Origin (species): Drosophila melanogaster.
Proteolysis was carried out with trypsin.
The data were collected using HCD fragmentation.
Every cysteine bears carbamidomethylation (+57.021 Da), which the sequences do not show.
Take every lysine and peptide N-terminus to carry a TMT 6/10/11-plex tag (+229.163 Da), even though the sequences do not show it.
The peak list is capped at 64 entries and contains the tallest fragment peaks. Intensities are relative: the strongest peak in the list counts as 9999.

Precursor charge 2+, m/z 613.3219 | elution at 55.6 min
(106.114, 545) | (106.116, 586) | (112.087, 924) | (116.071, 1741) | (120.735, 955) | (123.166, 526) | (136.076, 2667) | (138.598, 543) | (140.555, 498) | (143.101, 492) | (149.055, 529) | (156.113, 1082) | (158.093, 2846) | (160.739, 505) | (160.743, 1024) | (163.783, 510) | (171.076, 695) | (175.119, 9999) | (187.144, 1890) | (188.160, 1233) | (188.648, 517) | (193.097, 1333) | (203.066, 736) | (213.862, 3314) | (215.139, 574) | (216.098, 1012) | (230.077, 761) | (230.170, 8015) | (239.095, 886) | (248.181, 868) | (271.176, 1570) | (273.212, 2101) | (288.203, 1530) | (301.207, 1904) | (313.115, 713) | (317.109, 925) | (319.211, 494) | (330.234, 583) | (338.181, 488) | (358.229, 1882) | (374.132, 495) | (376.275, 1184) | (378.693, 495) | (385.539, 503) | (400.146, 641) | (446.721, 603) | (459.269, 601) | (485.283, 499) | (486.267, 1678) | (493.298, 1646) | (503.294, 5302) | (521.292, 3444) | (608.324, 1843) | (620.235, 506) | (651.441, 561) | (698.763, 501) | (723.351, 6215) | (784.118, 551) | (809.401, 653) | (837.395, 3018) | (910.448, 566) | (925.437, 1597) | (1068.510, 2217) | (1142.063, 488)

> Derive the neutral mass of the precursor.
1224.629 Da [(m/z − 1.00728) × 2].

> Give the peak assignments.
112.09 -> immonium R-17; 136.08 -> immonium Y; 158.09 -> y1-17; 175.12 -> y1; 187.14 -> internal TI-28; 203.07 -> internal SD; 215.14 -> internal TI; 216.10 -> internal NT; 230.08 -> internal DN; 230.17 -> tag ion; 271.18 -> y2-17; 273.21 -> a1; 288.20 -> y2; 301.21 -> b1; 317.11 -> internal SDN; 330.23 -> a2; 358.23 -> b2; 485.28 -> y4-18; 486.27 -> y4-17; 493.30 -> a3; 503.29 -> y4; 521.29 -> b3; 608.32 -> b4; 723.35 -> b5; 809.40 -> a6; 837.40 -> b6; 925.44 -> y8

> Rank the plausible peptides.
AGYSDNTIR (confidence 0.99)

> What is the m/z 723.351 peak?
m/z: 723.351 | Ion: b5 | Description: the first 5 residues (AGYSD), charge 1+

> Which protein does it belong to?
Small ribosomal subunit protein RACK1 (Rack1, O18640), residues 301 to 309.

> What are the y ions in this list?
y1, y2, y4 and y8.